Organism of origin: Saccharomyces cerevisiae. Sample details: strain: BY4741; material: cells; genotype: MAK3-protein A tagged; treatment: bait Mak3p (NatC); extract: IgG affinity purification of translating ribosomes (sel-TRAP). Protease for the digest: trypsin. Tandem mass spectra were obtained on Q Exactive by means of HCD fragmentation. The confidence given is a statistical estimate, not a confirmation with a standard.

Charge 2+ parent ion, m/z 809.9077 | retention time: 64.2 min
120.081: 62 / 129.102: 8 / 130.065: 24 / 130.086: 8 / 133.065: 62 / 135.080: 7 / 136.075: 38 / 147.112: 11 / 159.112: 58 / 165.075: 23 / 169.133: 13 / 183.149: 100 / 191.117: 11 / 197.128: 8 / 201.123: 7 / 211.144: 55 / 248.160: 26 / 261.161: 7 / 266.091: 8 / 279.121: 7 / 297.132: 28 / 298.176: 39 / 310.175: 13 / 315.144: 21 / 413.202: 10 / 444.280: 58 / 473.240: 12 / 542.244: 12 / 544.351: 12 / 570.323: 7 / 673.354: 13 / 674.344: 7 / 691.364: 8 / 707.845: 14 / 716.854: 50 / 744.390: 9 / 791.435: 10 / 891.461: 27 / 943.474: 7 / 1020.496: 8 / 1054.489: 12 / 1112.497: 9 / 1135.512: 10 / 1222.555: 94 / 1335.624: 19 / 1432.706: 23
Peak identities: 147.112 is y_1 +K, 310.175 is y_2 +Y, 473.240 is y_3 +Y, 673.354 is y_5 +SL, 744.390 is y_6 +A, 891.461 is y_7 +F, 1020.496 is y_8 +E, 1135.512 is y_9 +D, 1222.555 is y_10 +S, 1335.624 is y_11 +L, 1432.706 is y_12 +P, 716.854 is y_12(2+), 129.102 is y_1-18, 130.086 is y_1-17, 707.845 is y_12-18(2+), 159.112 is a_2, 169.133 is internal VP-28, 183.149 is internal PL-28, 197.128 is internal VP, 201.123 is internal LS, 211.144 is internal PL, 298.176 is internal PLS, 413.202 is internal PLSD, 542.244 is internal PLSDE, 120.081 is immonium F, 136.075 is immonium Y
Rank 1: SVPLSDEFASLYYK (confidence 99%)
Mods: none
Monoisotopic mass: 1617.7926 Da
Share of listed intensity explained: 67%
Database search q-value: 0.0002
Protein: Actin-regulating kinase PRK1 (PRK1, P40494)
Protein's organism: Saccharomyces cerevisiae
Observed mass: 1617.801 Da
Residues whose order the peaks leave open: S1-V2, S10-L11